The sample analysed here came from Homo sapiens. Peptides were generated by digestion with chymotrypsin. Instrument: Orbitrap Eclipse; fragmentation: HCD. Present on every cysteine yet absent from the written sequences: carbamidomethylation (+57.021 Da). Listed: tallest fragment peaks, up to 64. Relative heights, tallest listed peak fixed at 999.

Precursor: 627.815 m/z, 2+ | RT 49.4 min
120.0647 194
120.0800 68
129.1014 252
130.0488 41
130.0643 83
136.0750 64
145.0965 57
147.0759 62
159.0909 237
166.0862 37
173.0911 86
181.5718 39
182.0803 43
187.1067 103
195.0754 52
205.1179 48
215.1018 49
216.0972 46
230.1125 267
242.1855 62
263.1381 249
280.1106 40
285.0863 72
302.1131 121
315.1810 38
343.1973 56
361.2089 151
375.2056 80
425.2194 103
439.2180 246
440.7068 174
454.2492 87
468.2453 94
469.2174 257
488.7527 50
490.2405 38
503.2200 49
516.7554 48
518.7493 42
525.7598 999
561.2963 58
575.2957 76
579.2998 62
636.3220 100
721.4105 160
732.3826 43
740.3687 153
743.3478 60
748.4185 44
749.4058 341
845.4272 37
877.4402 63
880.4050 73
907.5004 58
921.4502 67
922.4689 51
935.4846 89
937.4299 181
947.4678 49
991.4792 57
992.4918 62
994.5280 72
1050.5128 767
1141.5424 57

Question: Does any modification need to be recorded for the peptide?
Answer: No, none to report.

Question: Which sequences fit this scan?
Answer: IGHRDGIWDVS (99%)

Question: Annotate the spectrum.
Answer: 159.0909 is W immonium; 187.1067 is y2-H2O; 205.1179 is y2; 215.1018 is DV internal; 302.1131 is WD internal; 375.2056 is b7 2+; 468.2453 is b8 2+; 516.7554 is b9-H2O 2+; 525.7598 is b9 2+; 575.2957 is b10 2+; 579.2998 is b5; 636.3220 is b6; 721.4105 is a7; 732.3826 is b7-NH3; 749.4058 is b7; 935.4846 is b8; 947.4678 is y8; 1050.5128 is b9; 1141.5424 is y10

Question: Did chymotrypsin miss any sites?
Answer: Missed after W8; count 1.

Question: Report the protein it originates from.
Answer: WD repeat-containing protein 37 (WDR37, Q9Y2I8), residues 153 to 163.